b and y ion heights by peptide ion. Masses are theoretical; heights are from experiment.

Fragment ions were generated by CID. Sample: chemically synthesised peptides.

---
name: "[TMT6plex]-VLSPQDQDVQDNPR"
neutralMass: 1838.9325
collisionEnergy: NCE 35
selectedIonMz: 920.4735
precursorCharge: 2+
peak_list:
- mz: 272.17
  intensity: 30
  assignment: "y2"
- mz: 329.24
  intensity: 270
  assignment: "b1"
- mz: 386.21
  intensity: 470
  assignment: "y3"
- mz: 442.32
  intensity: 360
  assignment: "b2"
- mz: 501.24
  intensity: 90
  assignment: "y4"
- mz: 529.35
  intensity: 530
  assignment: "b3"
- mz: 626.41
  intensity: 10
  assignment: "b4"
- mz: 629.30
  intensity: 90
  assignment: "y5"
- mz: 656.30
  intensity: 70
  assignment: "y11++"
- mz: 728.37
  intensity: 850
  assignment: "y6"
- mz: 754.47
  intensity: 70
  assignment: "b5"
- mz: 843.40
  intensity: 80
  assignment: "y7"
- mz: 869.49
  intensity: 1000
  assignment: "b6"
- mz: 971.45
  intensity: 710
  assignment: "y8"
- mz: 997.55
  intensity: 70
  assignment: "b7"
- mz: 1086.48
  intensity: 100
  assignment: "y9"
- mz: 1112.58
  intensity: 640
  assignment: "b8"
- mz: 1211.65
  intensity: 130
  assignment: "b9"
- mz: 1214.54
  intensity: 30
  assignment: "y10"
- mz: 1311.59
  intensity: 780
  assignment: "y11"
- mz: 1339.71
  intensity: 60
  assignment: "b10"
- mz: 1398.62
  intensity: 460
  assignment: "y12"
- mz: 1454.73
  intensity: 690
  assignment: "b11"
- mz: 1511.71
  intensity: 410
  assignment: "y13"
- mz: 1568.78
  intensity: 140
  assignment: "b12"
- mz: 1665.83
  intensity: 20
  assignment: "b13"

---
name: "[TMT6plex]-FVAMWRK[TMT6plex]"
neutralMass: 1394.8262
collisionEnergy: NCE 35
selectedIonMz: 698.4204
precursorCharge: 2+
peak_list:
- mz: 376.28
  intensity: 990
  assignment: "y1"
- mz: 377.24
  intensity: 850
  assignment: "b1"
- mz: 425.25
  intensity: 40
  assignment: "y4++"
- mz: 460.77
  intensity: 90
  assignment: "y5++"
- mz: 476.31
  intensity: 510
  assignment: "b2"
- mz: 510.30
  intensity: 120
  assignment: "y6++"
- mz: 510.79
  intensity: 200
  assignment: "b6++"
- mz: 532.38
  intensity: 210
  assignment: "y2"
- mz: 547.34
  intensity: 600
  assignment: "b3"
- mz: 678.38
  intensity: 820
  assignment: "b4"
- mz: 718.46
  intensity: 220
  assignment: "y3"
- mz: 849.50
  intensity: 290
  assignment: "y4"
- mz: 864.46
  intensity: 210
  assignment: "b5"
- mz: 920.53
  intensity: 750
  assignment: "y5"
- mz: 1019.60
  intensity: 1000
  assignment: "y6"
- mz: 1020.57
  intensity: 890
  assignment: "b6"

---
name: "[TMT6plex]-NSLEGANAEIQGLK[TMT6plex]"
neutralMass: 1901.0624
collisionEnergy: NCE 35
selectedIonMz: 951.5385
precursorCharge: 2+
peak_list:
- mz: 344.21
  intensity: 140
  assignment: "b1"
- mz: 376.28
  intensity: 320
  assignment: "y1"
- mz: 431.25
  intensity: 280
  assignment: "b2"
- mz: 489.36
  intensity: 100
  assignment: "y2"
- mz: 544.33
  intensity: 270
  assignment: "b3"
- mz: 546.38
  intensity: 500
  assignment: "y3"
- mz: 673.37
  intensity: 770
  assignment: "b4"
- mz: 674.44
  intensity: 420
  assignment: "y4"
- mz: 730.39
  intensity: 280
  assignment: "b5"
- mz: 787.52
  intensity: 590
  assignment: "y5"
- mz: 801.43
  intensity: 350
  assignment: "b6"
- mz: 915.47
  intensity: 420
  assignment: "b7"
- mz: 916.57
  intensity: 370
  assignment: "y6"
- mz: 986.51
  intensity: 310
  assignment: "b8"
- mz: 987.60
  intensity: 340
  assignment: "y7"
- mz: 1101.65
  intensity: 430
  assignment: "y8"
- mz: 1115.55
  intensity: 760
  assignment: "b9"
- mz: 1172.68
  intensity: 170
  assignment: "y9"
- mz: 1228.64
  intensity: 470
  assignment: "b10"
- mz: 1229.71
  intensity: 1000
  assignment: "y10"
- mz: 1356.70
  intensity: 350
  assignment: "b11"
- mz: 1358.75
  intensity: 360
  assignment: "y11"
- mz: 1413.72
  intensity: 170
  assignment: "b12"
- mz: 1471.83
  intensity: 140
  assignment: "y12"
- mz: 1526.80
  intensity: 270
  assignment: "b13"
- mz: 1558.86
  intensity: 180
  assignment: "y13"

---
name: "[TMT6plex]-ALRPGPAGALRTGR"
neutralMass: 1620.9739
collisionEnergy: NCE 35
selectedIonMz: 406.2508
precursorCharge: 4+
peak_list:
- mz: 175.12
  intensity: 20
  assignment: "y1"
- mz: 232.14
  intensity: 20
  assignment: "y2"
- mz: 285.70
  intensity: 320
  assignment: "b3++"
- mz: 300.18
  intensity: 70
  assignment: "y9+++"
- mz: 301.21
  intensity: 70
  assignment: "b1"
- mz: 333.19
  intensity: 110
  assignment: "y3"
- mz: 334.23
  intensity: 20
  assignment: "b4++"
- mz: 337.21
  intensity: 10
  assignment: "y6++"
- mz: 351.54
  intensity: 110
  assignment: "y11+++"
- mz: 362.74
  intensity: 80
  assignment: "b5++"
- mz: 365.72
  intensity: 50
  assignment: "y7++"
- mz: 401.24
  intensity: 10
  assignment: "y8++"
- mz: 414.29
  intensity: 90
  assignment: "b2"
- mz: 430.60
  intensity: 60
  assignment: "b11+++"
- mz: 441.27
  intensity: 70
  assignment: "y13+++"
- mz: 446.78
  intensity: 20
  assignment: "b7++"
- mz: 449.76
  intensity: 330
  assignment: "y9++"
- mz: 475.29
  intensity: 170
  assignment: "b8++"
- mz: 478.28
  intensity: 110
  assignment: "y10++"
- mz: 483.29
  intensity: 70
  assignment: "b13+++"
- mz: 489.29
  intensity: 1000
  assignment: "y4"
- mz: 510.81
  intensity: 250
  assignment: "b9++"
- mz: 526.80
  intensity: 450
  assignment: "y11++"
- mz: 567.35
  intensity: 80
  assignment: "b10++"

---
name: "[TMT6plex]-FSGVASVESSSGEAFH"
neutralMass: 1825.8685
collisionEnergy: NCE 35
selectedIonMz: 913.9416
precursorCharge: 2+
peak_list:
- mz: 303.15
  intensity: 170
  assignment: "y2"
- mz: 374.18
  intensity: 150
  assignment: "y3"
- mz: 377.24
  intensity: 100
  assignment: "b1"
- mz: 411.17
  intensity: 10
  assignment: "y8++"
- mz: 464.27
  intensity: 110
  assignment: "b2"
- mz: 503.22
  intensity: 190
  assignment: "y4"
- mz: 521.29
  intensity: 150
  assignment: "b3"
- mz: 560.25
  intensity: 170
  assignment: "y5"
- mz: 568.75
  intensity: 50
  assignment: "y11++"
- mz: 620.36
  intensity: 390
  assignment: "b4"
- mz: 647.28
  intensity: 120
  assignment: "y6"
- mz: 653.80
  intensity: 80
  assignment: "y13++"
- mz: 682.31
  intensity: 30
  assignment: "y14++"
- mz: 691.40
  intensity: 530
  assignment: "b5"
- mz: 734.31
  intensity: 170
  assignment: "y7"
- mz: 778.43
  intensity: 460
  assignment: "b6"
- mz: 821.34
  intensity: 410
  assignment: "y8"
- mz: 877.50
  intensity: 510
  assignment: "b7"
- mz: 950.39
  intensity: 170
  assignment: "y9"
- mz: 1006.54
  intensity: 860
  assignment: "b8"
- mz: 1049.45
  intensity: 100
  assignment: "y10"
- mz: 1093.57
  intensity: 320
  assignment: "b9"
- mz: 1136.49
  intensity: 200
  assignment: "y11"
- mz: 1180.60
  intensity: 180
  assignment: "b10"
- mz: 1207.52
  intensity: 150
  assignment: "y12"
- mz: 1267.64
  intensity: 120
  assignment: "b11"
- mz: 1306.59
  intensity: 70
  assignment: "y13"
- mz: 1324.66
  intensity: 60
  assignment: "b12"
- mz: 1363.61
  intensity: 80
  assignment: "y14"
- mz: 1450.64
  intensity: 100
  assignment: "y15"
- mz: 1453.70
  intensity: 410
  assignment: "b13"
- mz: 1524.74
  intensity: 680
  assignment: "b14"
- mz: 1671.81
  intensity: 1000
  assignment: "b15"

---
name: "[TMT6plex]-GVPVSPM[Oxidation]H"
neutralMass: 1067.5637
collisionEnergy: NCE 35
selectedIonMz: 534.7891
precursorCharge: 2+
peak_list:
- mz: 156.08
  intensity: 124
  assignment: "y1"
- mz: 287.19
  intensity: 67
  assignment: "b1"
- mz: 303.11
  intensity: 67
  assignment: "y2"
- mz: 386.26
  intensity: 337
  assignment: "b2"
- mz: 391.70
  intensity: 11
  assignment: "y7++"
- mz: 400.16
  intensity: 540
  assignment: "y3"
- mz: 483.31
  intensity: 34
  assignment: "b3"
- mz: 487.20
  intensity: 169
  assignment: "y4"
- mz: 582.38
  intensity: 270
  assignment: "b4"
- mz: 669.41
  intensity: 1000
  assignment: "b5"
- mz: 683.32
  intensity: 157
  assignment: "y6"
- mz: 766.47
  intensity: 34
  assignment: "b6"
- mz: 782.39
  intensity: 11
  assignment: "y7"
- mz: 913.50
  intensity: 472
  assignment: "b7"

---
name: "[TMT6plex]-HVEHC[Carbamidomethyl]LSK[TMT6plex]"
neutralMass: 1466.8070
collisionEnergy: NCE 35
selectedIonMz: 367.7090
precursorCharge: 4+
peak_list:
- mz: 184.12
  intensity: 40
  assignment: "b1++"
- mz: 188.64
  intensity: 10
  assignment: "y1++"
- mz: 232.16
  intensity: 70
  assignment: "y2++"
- mz: 233.65
  intensity: 30
  assignment: "b2++"
- mz: 244.80
  intensity: 30
  assignment: "b4+++"
- mz: 288.70
  intensity: 220
  assignment: "y3++"
- mz: 291.83
  intensity: 20
  assignment: "y5+++"
- mz: 298.17
  intensity: 340
  assignment: "b3++"
- mz: 334.85
  intensity: 50
  assignment: "y6+++"
- mz: 335.84
  intensity: 170
  assignment: "b6+++"
- mz: 367.23
  intensity: 20
  assignment: "b1"
- mz: 376.28
  intensity: 400
  assignment: "y1"
- mz: 437.24
  intensity: 40
  assignment: "y5++"
- mz: 446.72
  intensity: 850
  assignment: "b5++"
- mz: 463.31
  intensity: 1000
  assignment: "y2"
- mz: 466.30
  intensity: 50
  assignment: "b2"
- mz: 501.77
  intensity: 70
  assignment: "y6++"
- mz: 503.26
  intensity: 110
  assignment: "b6++"
- mz: 551.30
  intensity: 50
  assignment: "y7++"
- mz: 576.39
  intensity: 50
  assignment: "y3"
- mz: 595.34
  intensity: 80
  assignment: "b3"
- mz: 732.40
  intensity: 10
  assignment: "b4"

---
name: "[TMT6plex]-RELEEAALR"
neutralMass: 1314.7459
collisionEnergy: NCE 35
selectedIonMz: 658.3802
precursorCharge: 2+
peak_list:
- mz: 288.20
  intensity: 60
  assignment: "y2"
- mz: 344.68
  intensity: 220
  assignment: "y6++"
- mz: 359.24
  intensity: 250
  assignment: "y3"
- mz: 379.22
  intensity: 20
  assignment: "b4++"
- mz: 386.27
  intensity: 140
  assignment: "b1"
- mz: 401.23
  intensity: 20
  assignment: "y7++"
- mz: 430.28
  intensity: 510
  assignment: "y4"
- mz: 443.75
  intensity: 90
  assignment: "b5++"
- mz: 479.26
  intensity: 170
  assignment: "b6++"
- mz: 515.31
  intensity: 330
  assignment: "b2"
- mz: 559.32
  intensity: 410
  assignment: "y5"
- mz: 571.32
  intensity: 320
  assignment: "b8++"
- mz: 628.40
  intensity: 1000
  assignment: "b3"
- mz: 688.36
  intensity: 50
  assignment: "y6"
- mz: 757.44
  intensity: 310
  assignment: "b4"
- mz: 801.45
  intensity: 140
  assignment: "y7"
- mz: 886.48
  intensity: 340
  assignment: "b5"
- mz: 930.49
  intensity: 200
  assignment: "y8"
- mz: 957.52
  intensity: 350
  assignment: "b6"
- mz: 1028.56
  intensity: 130
  assignment: "b7"
- mz: 1141.64
  intensity: 490
  assignment: "b8"

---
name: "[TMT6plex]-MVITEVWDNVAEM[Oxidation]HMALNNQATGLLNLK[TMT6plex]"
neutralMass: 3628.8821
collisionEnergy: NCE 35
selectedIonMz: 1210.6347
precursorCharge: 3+
peak_list:
- mz: 361.21
  intensity: 83
  assignment: "b1"
- mz: 376.28
  intensity: 542
  assignment: "y1"
- mz: 443.80
  intensity: 42
  assignment: "y6++"
- mz: 460.28
  intensity: 333
  assignment: "b2"
- mz: 489.36
  intensity: 208
  assignment: "y2"
- mz: 529.84
  intensity: 83
  assignment: "y8++"
- mz: 573.36
  intensity: 375
  assignment: "b3"
- mz: 593.87
  intensity: 42
  assignment: "y9++"
- mz: 603.40
  intensity: 333
  assignment: "y3"
- mz: 650.89
  intensity: 83
  assignment: "y10++"
- mz: 674.41
  intensity: 250
  assignment: "b4"
- mz: 707.91
  intensity: 83
  assignment: "y11++"
- mz: 716.49
  intensity: 500
  assignment: "y4"
- mz: 764.46
  intensity: 83
  assignment: "y12++"
- mz: 799.97
  intensity: 125
  assignment: "y13++"
- mz: 803.45
  intensity: 917
  assignment: "b5"
- mz: 829.57
  intensity: 250
  assignment: "y5"
- mz: 865.50
  intensity: 125
  assignment: "y14++"
- mz: 886.59
  intensity: 792
  assignment: "y6"
- mz: 902.52
  intensity: 1000
  assignment: "b6"
- mz: 934.02
  intensity: 250
  assignment: "y15++"
- mz: 950.96
  intensity: 417
  assignment: "b14++"
- mz: 987.64
  intensity: 750
  assignment: "y7"
- mz: 1007.54
  intensity: 250
  assignment: "y16++"
- mz: 1016.48
  intensity: 583
  assignment: "b15++"
- mz: 1052.00
  intensity: 542
  assignment: "b16++"
- mz: 1058.68
  intensity: 792
  assignment: "y8"
- mz: 1072.06
  intensity: 208
  assignment: "y17++"
- mz: 1088.60
  intensity: 417
  assignment: "b7"
- mz: 1107.58
  intensity: 292
  assignment: "y18++"
- mz: 1108.54
  intensity: 542
  assignment: "b17++"
- mz: 1157.12
  intensity: 292
  assignment: "y19++"
- mz: 1165.56
  intensity: 750
  assignment: "b18++"
- mz: 1186.74
  intensity: 667
  assignment: "y9"
- mz: 1214.14
  intensity: 83
  assignment: "y20++"
- mz: 1222.58
  intensity: 125
  assignment: "b19++"
- mz: 1271.65
  intensity: 167
  assignment: "y21++"
- mz: 1286.61
  intensity: 250
  assignment: "b20++"
- mz: 1300.78
  intensity: 625
  assignment: "y10"
- mz: 1317.67
  intensity: 292
  assignment: "b9"
- mz: 1322.13
  intensity: 125
  assignment: "b21++"
- mz: 1364.69
  intensity: 417
  assignment: "y22++"
- mz: 1372.66
  intensity: 333
  assignment: "b22++"
- mz: 1401.17
  intensity: 208
  assignment: "b23++"
- mz: 1414.23
  intensity: 167
  assignment: "y23++"
- mz: 1414.82
  intensity: 1000
  assignment: "y11"
- mz: 1416.74
  intensity: 708
  assignment: "b10"
- mz: 1457.71
  intensity: 250
  assignment: "b24++"
- mz: 1478.75
  intensity: 125
  assignment: "y24++"
- mz: 1487.78
  intensity: 333
  assignment: "b11"
- mz: 1514.25
  intensity: 208
  assignment: "b25++"
- mz: 1527.91
  intensity: 458
  assignment: "y12"
- mz: 1529.27
  intensity: 458
  assignment: "y25++"
- mz: 1571.27
  intensity: 125
  assignment: "b26++"
- mz: 1585.81
  intensity: 167
  assignment: "y26++"
- mz: 1598.94
  intensity: 542
  assignment: "y13"
- mz: 1616.82
  intensity: 333
  assignment: "b12"
- mz: 1627.81
  intensity: 208
  assignment: "b27++"
- mz: 1635.35
  intensity: 125
  assignment: "y27++"
- mz: 1729.98
  intensity: 458
  assignment: "y14"
- mz: 1763.85
  intensity: 167
  assignment: "b13"
- mz: 1867.04
  intensity: 83
  assignment: "y15"
- mz: 1900.91
  intensity: 42
  assignment: "b14"

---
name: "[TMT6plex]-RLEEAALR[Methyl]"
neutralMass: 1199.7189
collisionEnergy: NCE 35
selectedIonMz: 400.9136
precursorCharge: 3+
peak_list:
- mz: 187.13
  intensity: 20
  assignment: "y3++"
- mz: 189.13
  intensity: 1000
  assignment: "y1"
- mz: 193.64
  intensity: 220
  assignment: "b1++"
- mz: 222.65
  intensity: 40
  assignment: "y4++"
- mz: 250.18
  intensity: 60
  assignment: "b2++"
- mz: 287.17
  intensity: 40
  assignment: "y5++"
- mz: 302.22
  intensity: 290
  assignment: "y2"
- mz: 314.70
  intensity: 860
  assignment: "b3++"
- mz: 351.69
  intensity: 30
  assignment: "y6++"
- mz: 373.26
  intensity: 580
  assignment: "y3"
- mz: 379.22
  intensity: 780
  assignment: "b4++"
- mz: 386.27
  intensity: 190
  assignment: "b1"
- mz: 414.74
  intensity: 180
  assignment: "b5++"
- mz: 444.29
  intensity: 840
  assignment: "y4"
- mz: 450.26
  intensity: 590
  assignment: "b6++"
- mz: 499.36
  intensity: 10
  assignment: "b2"
- mz: 506.80
  intensity: 490
  assignment: "b7++"
- mz: 573.34
  intensity: 420
  assignment: "y5"
- mz: 628.40
  intensity: 10
  assignment: "b3"
- mz: 702.38
  intensity: 70
  assignment: "y6"
- mz: 757.44
  intensity: 10
  assignment: "b4"
- mz: 815.46
  intensity: 50
  assignment: "y7"
- mz: 828.48
  intensity: 10
  assignment: "b5"
- mz: 899.51
  intensity: 140
  assignment: "b6"

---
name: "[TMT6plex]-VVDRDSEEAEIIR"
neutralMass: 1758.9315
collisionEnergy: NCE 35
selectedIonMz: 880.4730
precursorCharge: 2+
peak_list:
- mz: 288.20
  intensity: 50
  assignment: "y2"
- mz: 329.24
  intensity: 120
  assignment: "b1"
- mz: 401.29
  intensity: 260
  assignment: "y3"
- mz: 428.31
  intensity: 100
  assignment: "b2"
- mz: 451.25
  intensity: 20
  assignment: "b6++"
- mz: 473.75
  intensity: 130
  assignment: "y8++"
- mz: 515.77
  intensity: 40
  assignment: "b7++"
- mz: 530.33
  intensity: 90
  assignment: "y4"
- mz: 531.26
  intensity: 10
  assignment: "y9++"
- mz: 543.33
  intensity: 840
  assignment: "b3"
- mz: 580.29
  intensity: 30
  assignment: "b8++"
- mz: 601.37
  intensity: 660
  assignment: "y5"
- mz: 609.31
  intensity: 670
  assignment: "y10++"
- mz: 615.81
  intensity: 60
  assignment: "b9++"
- mz: 666.82
  intensity: 70
  assignment: "y11++"
- mz: 680.33
  intensity: 400
  assignment: "b10++"
- mz: 699.44
  intensity: 190
  assignment: "b4"
- mz: 716.36
  intensity: 90
  assignment: "y12++"
- mz: 730.41
  intensity: 480
  assignment: "y6"
- mz: 736.88
  intensity: 320
  assignment: "b11++"
- mz: 793.42
  intensity: 360
  assignment: "b12++"
- mz: 814.46
  intensity: 820
  assignment: "b5"
- mz: 859.45
  intensity: 400
  assignment: "y7"
- mz: 901.49
  intensity: 50
  assignment: "b6"
- mz: 946.48
  intensity: 1000
  assignment: "y8"
- mz: 1030.54
  intensity: 390
  assignment: "b7"
- mz: 1061.51
  intensity: 440
  assignment: "y9"
- mz: 1159.58
  intensity: 520
  assignment: "b8"
- mz: 1217.61
  intensity: 470
  assignment: "y10"
- mz: 1230.62
  intensity: 140
  assignment: "b9"
- mz: 1332.64
  intensity: 20
  assignment: "y11"
- mz: 1359.66
  intensity: 400
  assignment: "b10"
- mz: 1431.71
  intensity: 30
  assignment: "y12"
- mz: 1472.74
  intensity: 140
  assignment: "b11"
- mz: 1585.83
  intensity: 440
  assignment: "b12"